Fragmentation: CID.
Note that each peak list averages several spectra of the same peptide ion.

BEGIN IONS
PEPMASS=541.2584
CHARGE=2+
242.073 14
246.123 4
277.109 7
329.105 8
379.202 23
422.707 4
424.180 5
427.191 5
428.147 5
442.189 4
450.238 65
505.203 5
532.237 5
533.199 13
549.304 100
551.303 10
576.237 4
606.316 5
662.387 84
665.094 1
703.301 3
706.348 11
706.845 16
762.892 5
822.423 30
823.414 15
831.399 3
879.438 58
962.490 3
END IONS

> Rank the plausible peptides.
DSGC[Carbamidomethyl]LVAGFR
Estimated confidence: 0.99
Alternatives: n/a

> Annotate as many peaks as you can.
| m/z | ion |
|---|---|
| 549.304 | y5 |
| 662.387 | y6 |
| 450.238 | y4 |
| 879.438 | y8 |
| 822.423 | y7 |
| 379.202 | y3 |
| 823.414 | y7 iso1 |
| 242.073 | b3-H2O |
| 533.199 | b5 |
| 532.237 | parent-H2O++ |
| 505.203 | a5 |
| 703.301 | b7 |

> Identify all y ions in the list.
y3, y4, y5, y6, y7 and y8.

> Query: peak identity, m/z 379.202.
That peak, m/z 379.202, is y3: the last 3 residues (GFR), charge 1+.